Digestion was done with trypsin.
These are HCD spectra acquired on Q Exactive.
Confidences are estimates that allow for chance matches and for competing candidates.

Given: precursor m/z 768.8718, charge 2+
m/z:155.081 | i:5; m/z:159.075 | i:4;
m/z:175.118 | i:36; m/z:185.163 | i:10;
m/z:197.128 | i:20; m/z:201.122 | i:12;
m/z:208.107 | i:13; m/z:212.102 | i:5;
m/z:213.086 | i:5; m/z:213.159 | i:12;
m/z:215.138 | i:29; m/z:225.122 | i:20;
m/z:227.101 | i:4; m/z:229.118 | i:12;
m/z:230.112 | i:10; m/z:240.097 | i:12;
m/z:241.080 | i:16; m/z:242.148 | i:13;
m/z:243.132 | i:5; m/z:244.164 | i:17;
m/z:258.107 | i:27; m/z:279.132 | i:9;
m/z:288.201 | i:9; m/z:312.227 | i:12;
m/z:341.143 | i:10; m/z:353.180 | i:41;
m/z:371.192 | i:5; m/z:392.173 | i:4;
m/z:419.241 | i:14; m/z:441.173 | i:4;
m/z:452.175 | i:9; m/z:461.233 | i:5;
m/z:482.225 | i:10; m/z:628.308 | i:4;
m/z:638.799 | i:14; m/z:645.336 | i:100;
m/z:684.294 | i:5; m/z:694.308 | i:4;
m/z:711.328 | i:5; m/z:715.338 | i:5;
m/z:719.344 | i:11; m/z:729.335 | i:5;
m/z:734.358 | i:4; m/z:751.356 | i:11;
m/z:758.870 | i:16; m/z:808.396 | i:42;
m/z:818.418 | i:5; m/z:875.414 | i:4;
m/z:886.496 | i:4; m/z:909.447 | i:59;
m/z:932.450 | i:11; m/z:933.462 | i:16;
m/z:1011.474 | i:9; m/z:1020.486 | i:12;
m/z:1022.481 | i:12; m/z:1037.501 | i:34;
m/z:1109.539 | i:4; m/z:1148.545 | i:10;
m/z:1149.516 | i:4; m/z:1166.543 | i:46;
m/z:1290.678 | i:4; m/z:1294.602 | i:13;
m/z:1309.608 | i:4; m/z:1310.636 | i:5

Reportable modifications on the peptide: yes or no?
Negative.

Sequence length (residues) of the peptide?
Its length is 12 residues.

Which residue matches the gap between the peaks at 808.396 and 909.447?
Difference 101.051, in line with threonine (T) (residue mass 101.048).

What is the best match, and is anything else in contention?
ELQEQTYPEMLR
Certainty: 0.99

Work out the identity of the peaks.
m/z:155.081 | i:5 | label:?; m/z:159.075 | i:4 | label:?;
m/z:175.118 | i:36 | label:y1; m/z:185.163 | i:10 | label:?;
m/z:197.128 | i:20 | label:?; m/z:201.122 | i:12 | label:?;
m/z:208.107 | i:13 | label:?; m/z:212.102 | i:5 | label:int QT-H2O;
m/z:213.086 | i:5 | label:?; m/z:213.159 | i:12 | label:?;
m/z:215.138 | i:29 | label:a2; m/z:225.122 | i:20 | label:b2-H2O;
m/z:227.101 | i:4 | label:int PE; m/z:229.118 | i:12 | label:?;
m/z:230.112 | i:10 | label:int QT; m/z:240.097 | i:12 | label:int QE-H2O;
m/z:241.080 | i:16 | label:?; m/z:242.148 | i:13 | label:int LQ;
m/z:243.132 | i:5 | label:b2; m/z:244.164 | i:17 | label:?;
m/z:258.107 | i:27 | label:int QE; m/z:279.132 | i:9 | label:?;
m/z:288.201 | i:9 | label:y2; m/z:312.227 | i:12 | label:?;
m/z:341.143 | i:10 | label:?; m/z:353.180 | i:41 | label:b3-H2O;
m/z:371.192 | i:5 | label:b3; m/z:392.173 | i:4 | label:?;
m/z:419.241 | i:14 | label:y3; m/z:441.173 | i:4 | label:?;
m/z:452.175 | i:9 | label:?; m/z:461.233 | i:5 | label:?;
m/z:482.225 | i:10 | label:b4-H2O; m/z:628.308 | i:4 | label:y5-NH3;
m/z:638.799 | i:14 | label:y10-H2O 2+; m/z:645.336 | i:100 | label:y5;
m/z:684.294 | i:5 | label:?; m/z:694.308 | i:4 | label:?;
m/z:711.328 | i:5 | label:b6-H2O; m/z:715.338 | i:5 | label:?;
m/z:719.344 | i:11 | label:?; m/z:729.335 | i:5 | label:b6;
m/z:734.358 | i:4 | label:?; m/z:751.356 | i:11 | label:?;
m/z:758.870 | i:16 | label:?; m/z:808.396 | i:42 | label:y6;
m/z:818.418 | i:5 | label:?; m/z:875.414 | i:4 | label:?;
m/z:886.496 | i:4 | label:?; m/z:909.447 | i:59 | label:y7;
m/z:932.450 | i:11 | label:?; m/z:933.462 | i:16 | label:?;
m/z:1011.474 | i:9 | label:?; m/z:1020.486 | i:12 | label:?;
m/z:1022.481 | i:12 | label:?; m/z:1037.501 | i:34 | label:y8;
m/z:1109.539 | i:4 | label:?; m/z:1148.545 | i:10 | label:?;
m/z:1149.516 | i:4 | label:y9-NH3; m/z:1166.543 | i:46 | label:y9;
m/z:1290.678 | i:4 | label:?; m/z:1294.602 | i:13 | label:y10;
m/z:1309.608 | i:4 | label:?; m/z:1310.636 | i:5 | label:?

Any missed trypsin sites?
No, none.

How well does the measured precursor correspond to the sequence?
The error is 0.0 ppm relative to the theoretical m/z of 768.8718.

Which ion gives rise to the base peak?
For m/z 645.336, the assignment is y5: the last 5 residues (PEMLR), charge 1+.